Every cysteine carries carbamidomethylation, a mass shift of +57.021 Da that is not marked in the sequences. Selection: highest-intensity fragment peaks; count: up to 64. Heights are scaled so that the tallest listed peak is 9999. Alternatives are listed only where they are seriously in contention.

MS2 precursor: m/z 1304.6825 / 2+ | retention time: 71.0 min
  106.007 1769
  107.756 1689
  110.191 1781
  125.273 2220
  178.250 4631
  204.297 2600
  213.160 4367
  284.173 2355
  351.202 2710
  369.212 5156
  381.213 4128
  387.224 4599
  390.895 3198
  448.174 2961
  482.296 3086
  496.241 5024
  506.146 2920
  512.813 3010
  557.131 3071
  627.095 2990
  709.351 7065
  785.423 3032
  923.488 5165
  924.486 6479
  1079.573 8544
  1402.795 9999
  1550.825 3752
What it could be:
#1 IVSSLVDDVM[Oxidation]MPIIGVLTGGVDFSK [45%]
#2 IVSSLVDDVMM[Oxidation]PIIGVLTGGVDFSK [40%]
Localization is not certain.
Peak labels under the best match: 213.160 -> b2, 369.212 -> b4-18, 381.213 -> y3, 387.224 -> b4, 482.296 -> b5-18, 496.241 -> y4, 709.351 -> y7, 923.488 -> y9, 1079.573 -> y11, 1402.795 -> y14

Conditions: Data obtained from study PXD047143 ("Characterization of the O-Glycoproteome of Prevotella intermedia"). The sample analysed here came from Prevotella intermedia ATCC 25611 = DSM 20706. The sample: strain: ATCC 25611. The digest was prepared with trypsin. The data come from Orbitrap Fusion Lumos.